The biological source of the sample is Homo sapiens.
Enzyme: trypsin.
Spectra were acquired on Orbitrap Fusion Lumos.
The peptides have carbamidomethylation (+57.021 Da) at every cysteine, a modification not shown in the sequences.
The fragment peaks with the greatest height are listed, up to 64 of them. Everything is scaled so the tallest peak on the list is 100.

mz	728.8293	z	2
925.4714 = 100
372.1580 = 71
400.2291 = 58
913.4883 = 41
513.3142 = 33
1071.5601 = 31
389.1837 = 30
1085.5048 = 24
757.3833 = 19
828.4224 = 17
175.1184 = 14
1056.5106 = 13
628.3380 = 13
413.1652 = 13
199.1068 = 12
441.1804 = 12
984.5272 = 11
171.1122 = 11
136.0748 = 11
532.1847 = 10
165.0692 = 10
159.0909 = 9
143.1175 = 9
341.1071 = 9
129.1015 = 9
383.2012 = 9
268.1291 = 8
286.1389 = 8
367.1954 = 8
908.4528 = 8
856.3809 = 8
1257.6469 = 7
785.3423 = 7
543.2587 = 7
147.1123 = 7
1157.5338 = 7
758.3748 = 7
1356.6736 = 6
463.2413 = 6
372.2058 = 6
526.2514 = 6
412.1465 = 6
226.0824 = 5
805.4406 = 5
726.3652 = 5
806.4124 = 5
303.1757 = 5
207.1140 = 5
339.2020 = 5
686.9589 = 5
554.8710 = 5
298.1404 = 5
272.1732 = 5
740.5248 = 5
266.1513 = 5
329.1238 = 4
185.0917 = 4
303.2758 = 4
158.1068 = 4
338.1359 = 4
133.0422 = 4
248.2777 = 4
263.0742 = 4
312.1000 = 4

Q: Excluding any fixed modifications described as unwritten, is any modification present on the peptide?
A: Yes. Mods: cyclisation to pyroglutamate on the N-terminus and oxidation on M3.

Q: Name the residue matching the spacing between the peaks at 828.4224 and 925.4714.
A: Delta = 97.0490; match: proline (P) (residue mass 97.0528).

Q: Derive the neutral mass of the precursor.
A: 1455.644 Da, from (m/z − 1.00728) × 2.

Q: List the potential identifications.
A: [Gln->pyro-Glu]-QLM[Oxidation]CPAEDLPQR
Conf.: high

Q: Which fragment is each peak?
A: y1 = 175.12; y2 = 303.18; y3 = 400.23; y4 = 513.31; y5 = 628.34; y6 = 757.38; y7 = 828.42; y8 = 925.47; y8 2+ = 463.24; y9 = 1085.50; y9 2+ = 543.26; b3 = 372.16; b4 = 532.18; y3-NH3 = 383.20; y8-NH3 = 908.45; b2-H2O = 207.11; PAE internal = 298.14; LPQ internal = 339.20; PAED internal = 413.17; PAEDL internal = 526.25; C(cam) immonium = 133.04
Probably mixed in: TPSVSAPLALSCPR (2+, m/z 728.38): b2 = 199.11; y2 = 272.17; b3 = 286.14; y8 = 913.49; y9 = 984.53; y10 = 1071.56